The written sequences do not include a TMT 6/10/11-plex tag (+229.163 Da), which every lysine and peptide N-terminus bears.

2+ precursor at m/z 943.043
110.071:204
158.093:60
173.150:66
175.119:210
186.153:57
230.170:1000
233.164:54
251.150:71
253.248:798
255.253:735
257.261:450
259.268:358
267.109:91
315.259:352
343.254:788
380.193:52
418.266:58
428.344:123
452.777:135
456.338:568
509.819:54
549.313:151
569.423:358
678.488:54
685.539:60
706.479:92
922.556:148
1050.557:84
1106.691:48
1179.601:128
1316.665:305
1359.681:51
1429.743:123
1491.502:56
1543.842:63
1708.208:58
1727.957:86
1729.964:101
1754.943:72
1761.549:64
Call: LILHESIATEFLNR
Probability: 99%
Next best: none
PTMs: only the fixed ones
Molecular formula: C83[13C]4H142N21[15N]O24
Theoretical neutral mass: 1884.0672 Da
Intensity explained: 59%
Bonds covered: 8 of 13
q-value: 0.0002
Measured neutral mass: 1884.071 Da
Order not shown by the fragments: I7-E10, F11-N13
Assigned peaks:
110.071  immonium H
158.093  y1-NH3
175.119  y1
230.170  tag ion
251.150  LH internal
267.109  HE internal
315.259  a1
343.254  b1
380.193  LHE internal
428.344  a2
456.338  b2
549.313  y4
569.423  b3
678.488  a4
706.479  b4
922.556  b6
1050.557  y9
1179.601  y10
1316.665  y11
1429.743  y12

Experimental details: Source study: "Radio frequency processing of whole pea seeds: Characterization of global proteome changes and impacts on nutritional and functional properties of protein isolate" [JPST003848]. Sample from Lathyrus oleraceus subsp. oleraceus. Conditions of this sample: material: seed protein isolate. Digest: trypsin. Source instrument: Q Exactive.